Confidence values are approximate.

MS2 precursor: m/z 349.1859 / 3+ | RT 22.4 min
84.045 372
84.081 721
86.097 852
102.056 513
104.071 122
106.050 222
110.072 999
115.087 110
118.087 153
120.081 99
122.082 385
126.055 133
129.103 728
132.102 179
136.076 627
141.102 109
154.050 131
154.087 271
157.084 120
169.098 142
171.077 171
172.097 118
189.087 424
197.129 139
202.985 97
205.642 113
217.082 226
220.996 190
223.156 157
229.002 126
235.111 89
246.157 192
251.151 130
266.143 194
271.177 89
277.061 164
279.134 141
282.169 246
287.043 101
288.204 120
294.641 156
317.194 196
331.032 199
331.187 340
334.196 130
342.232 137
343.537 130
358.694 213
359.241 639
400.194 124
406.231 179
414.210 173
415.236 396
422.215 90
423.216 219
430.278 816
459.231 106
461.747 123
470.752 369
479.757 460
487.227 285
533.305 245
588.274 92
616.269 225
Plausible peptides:
#1 SERGGEAARL (firm, 99%)
Modified residues: none; Calculated mass: 1044.5312 Da; Precursor error: +4.4 ppm; Matched intensity: 40%; Cleavages seen: 7 of 9; Protein match: Transcription intermediary factor 1-alpha (TRIM24, O15164); Protein positions: 41-50; Neutral mass: 1044.536 Da; Order taken from the database: R3-G5
Peaks accounted for:
84.045,imm. E-H2O
86.097,imm. L/I
102.056,imm. E
132.102,y1
189.087,a2
217.082,b2
235.111,b5-H2O++
271.177,y2-NH3
288.204,y2
359.241,y3
400.194,int ERGG
406.231,y8-H2O++
415.236,y8++
430.278,y4
459.231,a5
470.752,y9-H2O++
479.757,y9++
487.227,b5
588.274,a6
616.269,b6

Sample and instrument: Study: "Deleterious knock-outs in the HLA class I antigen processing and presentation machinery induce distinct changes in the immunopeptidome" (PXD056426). The biological source of the sample is Homo sapiens. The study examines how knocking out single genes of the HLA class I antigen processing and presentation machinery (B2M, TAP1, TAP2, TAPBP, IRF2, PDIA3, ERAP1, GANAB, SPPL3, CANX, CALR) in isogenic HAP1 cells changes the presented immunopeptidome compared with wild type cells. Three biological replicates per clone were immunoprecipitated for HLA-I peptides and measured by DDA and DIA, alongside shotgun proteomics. Sample conditions: strain: HAP1; material: cultured cells; extract: HLA class I immunopeptides (W6/32 immunoprecipitation). No protease digestion was performed before the peptides were measured. The spectra come from Q Exactive HF, and fragmentation was by HCD.